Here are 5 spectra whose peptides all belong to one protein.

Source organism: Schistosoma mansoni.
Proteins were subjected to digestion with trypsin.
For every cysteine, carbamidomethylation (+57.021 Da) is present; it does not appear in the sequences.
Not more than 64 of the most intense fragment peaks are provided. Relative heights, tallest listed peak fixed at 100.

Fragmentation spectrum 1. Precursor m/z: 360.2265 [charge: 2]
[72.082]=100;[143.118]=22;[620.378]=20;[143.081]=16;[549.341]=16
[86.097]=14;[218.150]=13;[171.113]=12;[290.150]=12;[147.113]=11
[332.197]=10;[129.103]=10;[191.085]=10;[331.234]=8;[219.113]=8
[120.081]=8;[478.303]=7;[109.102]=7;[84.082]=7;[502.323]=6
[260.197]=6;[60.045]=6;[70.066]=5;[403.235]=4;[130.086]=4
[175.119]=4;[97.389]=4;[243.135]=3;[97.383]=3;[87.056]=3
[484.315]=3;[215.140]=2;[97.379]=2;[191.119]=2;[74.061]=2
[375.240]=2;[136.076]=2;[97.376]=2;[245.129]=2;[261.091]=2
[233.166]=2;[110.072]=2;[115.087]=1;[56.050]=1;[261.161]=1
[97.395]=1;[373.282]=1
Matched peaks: 72.082 imm(V); 84.082 imm(K-NH3); 86.097 imm(L/I); 115.087 int AA-CO; 120.081 imm(F); 129.103 y1-H2O; 130.086 y1-NH3; 143.081 int AA; 143.118 a2; 147.113 y1; 171.113 b2; 191.119 int AF-CO; 218.150 y2; 219.113 int AF; 233.166 int FL-CO; 261.161 int FL; 290.150 int AAF; 331.234 y3; 332.197 int AFL; 403.235 int AAFL; 478.303 y4; 549.341 y5; 620.378 y6
Assignment: VAAFLAK, probability 99%

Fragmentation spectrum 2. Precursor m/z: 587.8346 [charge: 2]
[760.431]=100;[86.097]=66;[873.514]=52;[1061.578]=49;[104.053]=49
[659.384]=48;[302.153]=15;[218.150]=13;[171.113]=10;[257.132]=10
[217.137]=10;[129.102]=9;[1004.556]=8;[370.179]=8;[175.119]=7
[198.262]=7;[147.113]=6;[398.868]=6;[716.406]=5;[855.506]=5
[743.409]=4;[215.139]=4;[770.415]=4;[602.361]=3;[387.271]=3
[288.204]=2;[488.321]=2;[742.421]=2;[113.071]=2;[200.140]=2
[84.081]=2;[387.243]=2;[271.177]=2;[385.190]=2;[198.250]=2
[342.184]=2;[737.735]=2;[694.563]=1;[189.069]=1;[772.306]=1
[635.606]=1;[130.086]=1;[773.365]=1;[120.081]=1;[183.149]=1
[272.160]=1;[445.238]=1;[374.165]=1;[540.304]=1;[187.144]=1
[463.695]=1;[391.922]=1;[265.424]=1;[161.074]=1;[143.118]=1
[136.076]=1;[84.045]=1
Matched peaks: 86.097 imm(L/I); 104.053 imm(M); 143.118 a2; 161.074 int GM-CO; 171.113 b2; 175.119 y1; 187.144 int LT-CO; 189.069 int GM; 215.139 int LT; 271.177 y2-NH3; 272.160 int LTG; 288.204 y2; 302.153 b3; 374.165 int TGNT; 387.271 y3; 488.321 y4; 602.361 y5; 659.384 y6; 742.421 y7-H2O; 743.409 y7-NH3; 760.431 y7; 855.506 y8-H2O; 873.514 y8; 1004.556 y9; 1061.578 y10
Assignment: IGMLTGNTVIR, probability 99%

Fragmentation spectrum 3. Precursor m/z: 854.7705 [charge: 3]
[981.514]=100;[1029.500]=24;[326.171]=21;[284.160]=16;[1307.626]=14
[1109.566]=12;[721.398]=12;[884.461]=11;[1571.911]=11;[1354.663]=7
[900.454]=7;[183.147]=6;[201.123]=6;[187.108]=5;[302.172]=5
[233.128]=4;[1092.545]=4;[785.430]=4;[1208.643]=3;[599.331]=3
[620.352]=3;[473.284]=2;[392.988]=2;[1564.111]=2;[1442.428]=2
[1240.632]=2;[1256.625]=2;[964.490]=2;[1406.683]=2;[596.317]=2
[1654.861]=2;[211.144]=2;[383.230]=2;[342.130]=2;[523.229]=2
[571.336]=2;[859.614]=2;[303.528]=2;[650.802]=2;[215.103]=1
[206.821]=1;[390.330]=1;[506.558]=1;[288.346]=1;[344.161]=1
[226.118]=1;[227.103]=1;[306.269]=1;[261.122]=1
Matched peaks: 187.108 int SV; 201.123 int IS; 211.144 int PL; 215.103 int VD; 226.118 int QP; 227.103 int EP; 233.128 int PY-CO; 261.122 int PY; 326.171 int PLD; 342.130 int DEP; 473.284 y4; 571.336 a5; 596.317 y10-NH3++; 599.331 b5; 620.352 y5; 721.398 y6; 785.430 b7; 884.461 y7; 900.454 b8; 964.490 y8-NH3; 981.514 y8; 1029.500 b9; 1092.545 y9-NH3; 1109.566 y9; 1208.643 y10; 1354.663 b12
Assignment: KWGNISVDEPLDVQPYTFNLAR, probability 99%

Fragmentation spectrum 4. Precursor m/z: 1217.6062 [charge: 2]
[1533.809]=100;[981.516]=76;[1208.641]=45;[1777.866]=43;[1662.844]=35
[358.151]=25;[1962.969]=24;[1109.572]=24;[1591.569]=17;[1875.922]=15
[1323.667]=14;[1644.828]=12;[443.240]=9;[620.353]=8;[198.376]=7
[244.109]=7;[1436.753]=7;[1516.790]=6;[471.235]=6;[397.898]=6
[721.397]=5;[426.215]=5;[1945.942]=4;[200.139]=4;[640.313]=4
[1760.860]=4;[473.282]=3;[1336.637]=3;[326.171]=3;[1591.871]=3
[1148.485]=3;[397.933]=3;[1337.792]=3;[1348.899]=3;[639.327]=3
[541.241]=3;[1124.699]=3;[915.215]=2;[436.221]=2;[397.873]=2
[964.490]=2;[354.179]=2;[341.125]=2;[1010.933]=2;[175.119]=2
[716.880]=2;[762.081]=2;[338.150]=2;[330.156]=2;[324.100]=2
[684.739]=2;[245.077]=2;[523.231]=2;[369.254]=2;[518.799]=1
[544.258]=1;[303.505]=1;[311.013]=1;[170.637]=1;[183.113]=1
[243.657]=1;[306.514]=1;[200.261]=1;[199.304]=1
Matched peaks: 175.119 y1; 244.109 b2; 245.077 int DE; 326.171 int PLD; 330.156 a3; 341.125 b3-NH3; 358.151 b3; 443.240 a4; 471.235 b4; 473.282 y4; 541.241 b5-NH3; 620.353 y5; 639.327 b6-H2O; 640.313 b6-NH3; 721.397 y6; 964.490 y8-NH3; 981.516 y8; 1109.572 y9; 1208.641 y10; 1323.667 y11; 1436.753 y12; 1516.790 y13-NH3; 1533.809 y13; 1644.828 y14-H2O; 1662.844 y14; 1760.860 y15-NH3; 1777.866 y15
Assignment: WGNISVDEPLDVQPYTFNLAR, probability 99%

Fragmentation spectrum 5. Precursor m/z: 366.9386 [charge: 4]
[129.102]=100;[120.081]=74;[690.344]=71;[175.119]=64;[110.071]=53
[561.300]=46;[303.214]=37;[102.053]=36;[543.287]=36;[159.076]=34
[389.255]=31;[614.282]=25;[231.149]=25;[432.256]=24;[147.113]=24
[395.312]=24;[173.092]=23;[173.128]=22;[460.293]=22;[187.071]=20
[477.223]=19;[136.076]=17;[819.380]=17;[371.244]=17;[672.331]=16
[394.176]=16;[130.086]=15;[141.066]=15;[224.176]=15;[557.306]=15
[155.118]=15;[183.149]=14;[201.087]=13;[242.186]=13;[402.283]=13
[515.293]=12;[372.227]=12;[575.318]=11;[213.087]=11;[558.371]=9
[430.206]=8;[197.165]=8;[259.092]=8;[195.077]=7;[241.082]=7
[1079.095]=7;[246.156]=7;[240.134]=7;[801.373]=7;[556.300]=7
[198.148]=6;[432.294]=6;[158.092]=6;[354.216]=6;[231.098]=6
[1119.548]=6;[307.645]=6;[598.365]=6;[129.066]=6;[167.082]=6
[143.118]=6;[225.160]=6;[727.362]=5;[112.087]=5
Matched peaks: 112.087 imm(R-NH3); 120.081 imm(F); 158.092 y1-NH3; 159.076 int AD-CO; 173.092 int AE-CO; 175.119 y1; 187.071 int AD; 201.087 int AE; 224.176 b2-H2O; 225.160 b2-NH3; 231.098 int EE-CO; 241.082 int EE-H2O; 242.186 b2; 259.092 int EE; 303.214 y2; 371.244 b3-H2O; 372.227 b3-NH3; 389.255 b3; 432.256 y3; 432.294 a4; 460.293 b4; 543.287 y4-H2O; 557.306 b5-H2O; 561.300 y4; 575.318 b5; 672.331 y5-H2O; 690.344 y5; 801.373 y6-H2O; 819.380 y6
Assignment: KLFADAEEEEKR, probability 99%
Looks chimeric with: TRDGLTPLHCAAR [z=4] - 246.156 y2; 430.206 b4; 477.223 y4; 614.282 y5; 727.362 y6

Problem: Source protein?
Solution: Vesicle-fusing ATPase (G4VMW9).

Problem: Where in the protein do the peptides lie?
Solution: KWGNISVDEPLDVQPYTFNLAR (65-86), WGNISVDEPLDVQPYTFNLAR (66-86), IGMLTGNTVIR (164-174), KLFADAEEEEKR (304-315), VAAFLAK (728-734).

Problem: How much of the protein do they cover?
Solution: Sequence coverage is 7% (52 of 743 residues).